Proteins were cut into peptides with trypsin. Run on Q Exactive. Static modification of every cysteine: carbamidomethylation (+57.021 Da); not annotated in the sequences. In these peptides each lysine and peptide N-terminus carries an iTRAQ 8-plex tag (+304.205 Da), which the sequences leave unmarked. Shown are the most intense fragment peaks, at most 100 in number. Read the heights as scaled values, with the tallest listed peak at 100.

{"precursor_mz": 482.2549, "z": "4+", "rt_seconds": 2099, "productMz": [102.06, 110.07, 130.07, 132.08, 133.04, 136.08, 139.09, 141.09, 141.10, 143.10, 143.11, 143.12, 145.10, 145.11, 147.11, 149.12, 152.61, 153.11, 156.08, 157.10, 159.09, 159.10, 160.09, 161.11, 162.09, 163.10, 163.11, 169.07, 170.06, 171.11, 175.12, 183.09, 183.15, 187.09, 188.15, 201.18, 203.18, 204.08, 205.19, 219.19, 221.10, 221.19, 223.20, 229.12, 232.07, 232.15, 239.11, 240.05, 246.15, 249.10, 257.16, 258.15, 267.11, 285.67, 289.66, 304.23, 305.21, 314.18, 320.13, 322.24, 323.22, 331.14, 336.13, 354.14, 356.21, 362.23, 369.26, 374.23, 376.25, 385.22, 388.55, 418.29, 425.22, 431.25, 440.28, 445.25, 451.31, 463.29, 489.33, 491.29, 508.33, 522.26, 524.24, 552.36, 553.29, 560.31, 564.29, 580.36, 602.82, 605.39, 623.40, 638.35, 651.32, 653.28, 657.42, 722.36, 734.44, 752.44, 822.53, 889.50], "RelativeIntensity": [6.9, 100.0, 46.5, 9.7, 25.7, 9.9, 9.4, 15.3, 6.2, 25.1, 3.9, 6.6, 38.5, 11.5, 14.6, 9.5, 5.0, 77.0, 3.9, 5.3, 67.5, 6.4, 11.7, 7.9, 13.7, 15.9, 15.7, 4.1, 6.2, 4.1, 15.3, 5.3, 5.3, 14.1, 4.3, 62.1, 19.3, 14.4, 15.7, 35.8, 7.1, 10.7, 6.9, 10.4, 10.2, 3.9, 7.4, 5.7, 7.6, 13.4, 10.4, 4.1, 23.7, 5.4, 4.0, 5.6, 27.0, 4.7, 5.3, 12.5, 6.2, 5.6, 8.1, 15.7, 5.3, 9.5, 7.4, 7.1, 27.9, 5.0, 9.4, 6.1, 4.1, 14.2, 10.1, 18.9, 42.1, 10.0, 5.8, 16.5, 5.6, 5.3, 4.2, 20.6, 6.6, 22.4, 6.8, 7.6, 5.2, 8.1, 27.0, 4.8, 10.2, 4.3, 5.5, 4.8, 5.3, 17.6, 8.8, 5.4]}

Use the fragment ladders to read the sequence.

Precursor record: m/z 482.2549 | charge 4+ | neutral mass 1924.990 Da.

Here is the y series, read from the C-terminus and starting from water plus a proton (19.018):
y1 451.31: +432.29 = K(+304.21)
y2 552.36: +101.05 = T
y3 623.40: +71.04 = A
y4 752.44: +129.04 = E
y5 889.50: +137.06 = H
Beyond the last y ion, up to the whole peptide (MH+): 1036.50 = a gap (residues unknown)

b series | from N-terminus | start H+ (1.007):
b1 491.29: +490.28 = W with the terminal +304.21
b2 651.32: +160.03 = C(+57.02)
b3 722.36: +71.04 = A

Between the cleavages of b 722.36 and y 889.50, by the precursor mass: 315.15 = a gap (residues unknown)

Together the steps give WCA(315.15 Da)HEATK, with each open stretch written as its mass.

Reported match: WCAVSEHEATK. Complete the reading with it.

315.15 Da is VSE, whose residues add up to 315.143.
Calculated mass 1924.993 Da; observed 1924.990 Da.

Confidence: 99%
Ions assigned:
102.06	immonium E
110.07	immonium H
133.04	immonium C(cam)
159.09	immonium W
305.21	tag ion
331.14	int CAV
336.13	int SEH-H2O
354.14	int SEH
445.25	y5^2
451.31	y1
463.29	a1
491.29	b1
552.36	y2
553.29	y7^2
602.82	y8^2
605.39	y3-H2O
623.40	y3
638.35	y9^2
651.32	b2
722.36	b3
734.44	y4-H2O
752.44	y4
889.50	y5